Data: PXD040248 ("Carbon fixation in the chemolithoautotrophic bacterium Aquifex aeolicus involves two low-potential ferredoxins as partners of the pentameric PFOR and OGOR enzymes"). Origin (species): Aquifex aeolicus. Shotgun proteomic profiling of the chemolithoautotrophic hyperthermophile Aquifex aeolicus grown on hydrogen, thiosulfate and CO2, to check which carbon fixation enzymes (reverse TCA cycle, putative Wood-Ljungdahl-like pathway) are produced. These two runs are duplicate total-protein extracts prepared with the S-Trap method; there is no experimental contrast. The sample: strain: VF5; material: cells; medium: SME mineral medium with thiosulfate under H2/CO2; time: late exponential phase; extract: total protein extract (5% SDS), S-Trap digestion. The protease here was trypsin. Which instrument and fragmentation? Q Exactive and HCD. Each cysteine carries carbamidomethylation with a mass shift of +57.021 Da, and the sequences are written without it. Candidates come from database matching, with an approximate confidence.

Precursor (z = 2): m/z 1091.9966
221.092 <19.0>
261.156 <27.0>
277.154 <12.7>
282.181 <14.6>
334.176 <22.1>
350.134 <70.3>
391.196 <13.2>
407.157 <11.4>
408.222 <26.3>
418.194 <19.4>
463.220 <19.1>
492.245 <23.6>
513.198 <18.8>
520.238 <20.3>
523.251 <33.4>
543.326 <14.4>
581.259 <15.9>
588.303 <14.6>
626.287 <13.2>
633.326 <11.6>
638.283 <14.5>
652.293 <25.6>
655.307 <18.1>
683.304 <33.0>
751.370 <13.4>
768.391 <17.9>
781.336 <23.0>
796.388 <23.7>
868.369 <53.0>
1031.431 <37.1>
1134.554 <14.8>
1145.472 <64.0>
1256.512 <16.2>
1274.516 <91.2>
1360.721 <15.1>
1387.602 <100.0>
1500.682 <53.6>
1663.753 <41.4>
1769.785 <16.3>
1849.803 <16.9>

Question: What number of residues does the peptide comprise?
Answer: 18 residues long.

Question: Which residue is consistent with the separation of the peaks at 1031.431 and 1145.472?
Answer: The two peaks differ by 114.041; this matches asparagine (N), residue mass 114.043.

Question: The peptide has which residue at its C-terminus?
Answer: K, that is, lysine.

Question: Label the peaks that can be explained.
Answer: internal YG 221.09; y2 261.16; internal IY 277.15; b3 334.18; internal YGE 350.13; b4 391.20; internal ENY 407.16; y3 408.22; internal IYGE 463.22; a5 492.25; internal YGEY 513.20; b5 520.24; y4 523.25; y5 652.29; a6 655.31; b6 683.30; a7 768.39; y6 781.34; b7 796.39; y7 868.37; y8 1031.43; b10-H2O 1134.55; y9 1145.47; y10-H2O 1256.51; y10 1274.52; y11 1387.60; y12 1500.68; y13 1663.75; y15 1849.80

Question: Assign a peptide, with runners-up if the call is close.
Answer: {"GIYGEYLLENYSEEDFNK": 0.99}

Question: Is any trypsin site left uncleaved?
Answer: Missed sites: 0.

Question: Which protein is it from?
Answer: Ribonucleoside-diphosphate reductase subunit alpha (nrdA, O66503), residues 124 to 141.